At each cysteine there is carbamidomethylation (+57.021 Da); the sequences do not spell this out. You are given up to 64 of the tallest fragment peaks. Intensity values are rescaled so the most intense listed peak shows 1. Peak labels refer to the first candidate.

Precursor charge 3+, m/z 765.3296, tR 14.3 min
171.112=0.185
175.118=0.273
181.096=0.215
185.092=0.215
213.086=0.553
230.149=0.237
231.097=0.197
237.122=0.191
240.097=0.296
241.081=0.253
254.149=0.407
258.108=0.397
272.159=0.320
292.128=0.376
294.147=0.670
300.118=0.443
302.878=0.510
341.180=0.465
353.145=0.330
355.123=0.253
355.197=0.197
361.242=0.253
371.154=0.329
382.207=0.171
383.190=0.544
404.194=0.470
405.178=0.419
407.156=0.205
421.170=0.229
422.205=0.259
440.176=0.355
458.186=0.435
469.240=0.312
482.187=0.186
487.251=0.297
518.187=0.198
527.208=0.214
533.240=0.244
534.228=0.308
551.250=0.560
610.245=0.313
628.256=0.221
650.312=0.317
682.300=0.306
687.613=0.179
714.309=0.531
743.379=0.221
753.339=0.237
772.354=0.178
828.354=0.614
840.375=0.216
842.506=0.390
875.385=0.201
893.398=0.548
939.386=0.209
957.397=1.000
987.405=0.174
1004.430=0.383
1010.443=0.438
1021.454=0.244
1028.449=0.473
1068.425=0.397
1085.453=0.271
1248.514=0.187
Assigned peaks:
m/z 294.147: y_2 +M(ox)K
m/z 422.205: y_3 +Q
m/z 551.250: y_4 +E
m/z 714.309: y_5 +Y
m/z 828.354: y_6 +N
m/z 957.397: y_7 +E
m/z 1085.453: y_8 +Q
m/z 1248.514: y_9 +Y
m/z 171.112: b_2 +LG
m/z 272.159: b_3 +T
m/z 230.149: y_2-CH4SO
m/z 404.194: y_3-H2O
m/z 405.178: y_3-NH3
m/z 487.251: y_4-CH4SO
m/z 533.240: y_4-H2O
m/z 650.312: y_5-CH4SO
m/z 893.398: y_7-CH4SO
m/z 939.386: y_7-H2O
m/z 1021.454: y_8-CH4SO
m/z 1068.425: y_8-NH3
m/z 254.149: b_3-H2O
m/z 383.190: b_4-H2O
m/z 682.300: b_7-H2O
m/z 753.339: b_8-H2O
m/z 840.375: b_9-H2O
m/z 1028.449: b_11-H2O
m/z 300.118: int. PDS
m/z 371.154: int. PDSA
m/z 407.156: int. ENY
m/z 421.170: int. YQE
m/z 458.186: int. PDSAS
ID: LGTQ(deam)PDSASSTYQENYEQM(ox)K - probable, 85%
Mods: deamidation on Q4 and oxidation on M19; Monoisotopic mass: 2292.9692 Da; Bonds covered: 10 of 19; Source protein: Methylcrotonoyl-CoA carboxylase beta chain, mitochondrial (Mccc2, Q3ULD5); Position in protein: 31-50; Taxon: Mus musculus; Measured neutral mass: 2292.967 Da; Stretches of unproven order: L1-G2, Q4-T11, M19-K20

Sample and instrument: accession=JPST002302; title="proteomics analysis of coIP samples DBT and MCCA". Sample from Mus musculus. Experimental condition: genotype: wild type; treatment: anti-MCCA antibody pull-down. enzyme=trypsin. Run on Q Exactive, fragmented with HCD.